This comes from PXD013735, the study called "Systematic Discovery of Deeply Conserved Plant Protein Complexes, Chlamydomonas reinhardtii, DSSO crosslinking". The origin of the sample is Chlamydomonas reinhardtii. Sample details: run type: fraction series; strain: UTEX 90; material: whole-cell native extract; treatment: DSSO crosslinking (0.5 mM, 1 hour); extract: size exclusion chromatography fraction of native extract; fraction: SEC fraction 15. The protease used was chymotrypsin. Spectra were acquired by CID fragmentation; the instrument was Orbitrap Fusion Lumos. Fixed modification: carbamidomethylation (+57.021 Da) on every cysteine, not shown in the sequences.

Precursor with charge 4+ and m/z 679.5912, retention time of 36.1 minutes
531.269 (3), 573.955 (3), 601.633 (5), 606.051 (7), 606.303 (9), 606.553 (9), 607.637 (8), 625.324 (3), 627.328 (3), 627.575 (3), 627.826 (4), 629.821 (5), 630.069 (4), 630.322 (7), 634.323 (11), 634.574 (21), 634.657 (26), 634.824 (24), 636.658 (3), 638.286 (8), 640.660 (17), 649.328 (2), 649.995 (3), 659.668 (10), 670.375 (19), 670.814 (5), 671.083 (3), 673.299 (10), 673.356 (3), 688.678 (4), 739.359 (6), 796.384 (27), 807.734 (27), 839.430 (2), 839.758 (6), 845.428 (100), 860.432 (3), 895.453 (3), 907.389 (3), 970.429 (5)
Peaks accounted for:
* 739.359 = y6
* 796.384 = y7
* 895.453 = y8
* 531.269 = b15(3+)
* 860.432 = b17(2+)
* 573.955 = b17(3+)
* 607.637 = b18(3+)
* 640.660 = b19(3+)
* 659.668 = b20(3+)
* 688.678 = b21(3+)
* 807.734 = b24(3+)
* 845.428 = b25(3+)
* 634.323 = y5-H2O
Possible identities:
* VRSADGDEGGRHQLIGATVGSDNKLY, good, 90%
Modifications: none
Theoretical neutral mass: 2714.3372 Da
Mass error: -0.6 ppm
Cleavages seen: 8 of 25
Protein match: Oxygen-evolving enhancer protein 2, chloroplastic (PSBP, P11471)
Taxon: Chlamydomonas reinhardtii
Measured neutral mass: 2714.336 Da